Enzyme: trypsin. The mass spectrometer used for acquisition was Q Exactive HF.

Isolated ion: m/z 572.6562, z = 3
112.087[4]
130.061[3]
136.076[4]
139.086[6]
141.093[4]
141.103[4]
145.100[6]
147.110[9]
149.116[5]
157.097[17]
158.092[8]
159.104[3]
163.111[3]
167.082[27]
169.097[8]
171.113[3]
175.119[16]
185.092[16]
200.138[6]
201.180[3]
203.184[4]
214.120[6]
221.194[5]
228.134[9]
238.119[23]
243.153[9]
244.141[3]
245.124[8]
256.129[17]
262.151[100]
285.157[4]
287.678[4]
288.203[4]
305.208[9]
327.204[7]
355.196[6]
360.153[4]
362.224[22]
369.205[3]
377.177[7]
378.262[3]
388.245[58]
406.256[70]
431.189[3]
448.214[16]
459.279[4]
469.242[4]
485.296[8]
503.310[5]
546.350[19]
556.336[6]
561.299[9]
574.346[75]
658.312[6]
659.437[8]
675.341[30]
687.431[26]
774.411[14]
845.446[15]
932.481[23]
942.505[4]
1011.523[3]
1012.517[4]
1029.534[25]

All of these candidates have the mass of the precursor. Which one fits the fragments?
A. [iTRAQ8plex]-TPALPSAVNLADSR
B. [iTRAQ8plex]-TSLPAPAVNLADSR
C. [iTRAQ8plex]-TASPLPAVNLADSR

A - [iTRAQ8plex]-TPALPSAVNLADSR. Matching b and y ions: 14 for A, 10 for B and 10 for C.

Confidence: confident, 99%
Peak identities:
mz,ion
112.087,imm R-NH3
141.103,internal-PA-CO
157.097,internal-PS-CO
158.092,y1-NH3
167.082,internal-PS-H2O
169.097,internal-PA
171.113,internal-AV
175.119,y1
185.092,internal-PS
200.138,internal-NL-CO
214.120,internal-VN
228.134,internal-NL
238.119,internal-PSA-H2O
244.141,y2-H2O
245.124,y2-NH3
256.129,internal-PSA
262.151,y2
285.157,internal-AVN
327.204,internal-VNL
355.196,internal-PSAV
360.153,y3-NH3
377.177,y3
378.262,a1
406.256,b1
431.189,y4-NH3
448.214,y4
469.242,internal-PSAVN
485.296,b2-H2O
503.310,b2
546.350,a3
556.336,b3-H2O
561.299,y5
574.346,b3
658.312,y6-NH3
659.437,a4
675.341,y6
687.431,b4
774.411,y7
845.446,y8
932.481,y9
1011.523,y10-H2O
1012.517,y10-NH3
1029.534,y10